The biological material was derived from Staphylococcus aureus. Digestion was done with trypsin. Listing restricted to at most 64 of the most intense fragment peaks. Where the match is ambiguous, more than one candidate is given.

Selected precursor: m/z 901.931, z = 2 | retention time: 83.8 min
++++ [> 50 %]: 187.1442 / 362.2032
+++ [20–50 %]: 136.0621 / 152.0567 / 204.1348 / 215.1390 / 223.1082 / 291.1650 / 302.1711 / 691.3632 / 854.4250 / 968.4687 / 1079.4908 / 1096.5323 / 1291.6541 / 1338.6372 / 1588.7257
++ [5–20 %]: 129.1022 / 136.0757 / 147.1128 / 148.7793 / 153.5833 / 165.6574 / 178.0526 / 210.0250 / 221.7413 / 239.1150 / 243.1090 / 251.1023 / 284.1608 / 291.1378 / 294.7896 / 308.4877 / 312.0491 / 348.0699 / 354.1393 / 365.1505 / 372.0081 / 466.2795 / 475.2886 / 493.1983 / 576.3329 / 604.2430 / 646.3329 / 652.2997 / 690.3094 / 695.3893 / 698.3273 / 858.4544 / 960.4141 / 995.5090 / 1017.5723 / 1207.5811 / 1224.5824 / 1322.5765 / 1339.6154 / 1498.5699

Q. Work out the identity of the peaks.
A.
129.10  y1-H2O
136.08  immonium Y
147.11  y1
187.14  a2
204.13  y2
215.14  b2
223.11  internal SY-CO
243.11  internal NQ
251.10  internal SY
284.16  b3-H2O
291.17  y3
302.17  b3
362.20  y4
475.29  y5
576.33  y6
690.31  b6-NH3
691.36  y7
854.43  y8
968.47  y9
1079.49  y10-NH3
1096.53  y10
1224.58  y11
1338.64  y12
1588.73  y14

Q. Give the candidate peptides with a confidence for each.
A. TISYNQQNYDTIASGK [confident]

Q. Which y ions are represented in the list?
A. y1, y2, y3, y4, y5, y6, y7, y8, y9, y10, y11, y12 and y14.

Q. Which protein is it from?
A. Uncharacterized leukocidin-like protein 2 (SAV2005, Q931I5), residues 195 to 210.